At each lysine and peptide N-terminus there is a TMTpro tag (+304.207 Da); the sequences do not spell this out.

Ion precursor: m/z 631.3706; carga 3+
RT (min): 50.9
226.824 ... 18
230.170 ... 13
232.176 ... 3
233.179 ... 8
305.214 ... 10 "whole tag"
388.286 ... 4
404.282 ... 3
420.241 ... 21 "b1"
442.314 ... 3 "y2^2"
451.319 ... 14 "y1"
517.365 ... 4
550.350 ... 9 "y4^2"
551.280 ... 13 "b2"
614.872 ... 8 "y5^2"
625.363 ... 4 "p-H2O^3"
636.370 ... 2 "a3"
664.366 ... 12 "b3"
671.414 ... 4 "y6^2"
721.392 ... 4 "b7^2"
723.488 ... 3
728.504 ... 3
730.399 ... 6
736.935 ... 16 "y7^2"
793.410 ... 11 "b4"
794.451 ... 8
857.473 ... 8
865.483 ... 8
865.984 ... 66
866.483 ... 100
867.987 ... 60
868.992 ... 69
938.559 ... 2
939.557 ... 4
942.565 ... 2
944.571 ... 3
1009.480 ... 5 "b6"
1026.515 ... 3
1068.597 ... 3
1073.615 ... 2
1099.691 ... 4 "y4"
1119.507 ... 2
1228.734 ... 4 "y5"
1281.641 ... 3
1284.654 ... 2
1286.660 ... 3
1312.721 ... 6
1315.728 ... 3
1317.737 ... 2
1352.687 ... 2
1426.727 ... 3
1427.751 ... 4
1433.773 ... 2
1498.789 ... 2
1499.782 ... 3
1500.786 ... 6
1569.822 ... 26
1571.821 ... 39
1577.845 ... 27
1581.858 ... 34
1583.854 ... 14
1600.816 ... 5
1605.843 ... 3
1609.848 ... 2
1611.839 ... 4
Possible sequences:
1. DMIESEKK, 99%
Modified residues: only the fixed ones; Formula: C64[13C]21H145N13[15N]6O25S; Theoretical neutral mass: 1891.0906 Da; Error: -0.4 ppm; Matched intensity: 19%; Cleavages seen: 6 of 7; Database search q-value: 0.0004; Source protein: Uncharacterized protein (Bd0498, Q6MQH0); Location: 245-252; Species: Bdellovibrio bacteriovorus; Measured neutral mass: 1891.090 Da; Residues whose order the peaks leave open: S5-E6

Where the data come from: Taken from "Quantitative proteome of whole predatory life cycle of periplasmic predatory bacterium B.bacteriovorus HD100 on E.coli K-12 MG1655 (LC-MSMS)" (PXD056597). The biological source of the sample is Bdellovibrio bacteriovorus HD100. enzyme=trypsin. MS/MS acquired on Orbitrap Fusion Lumos.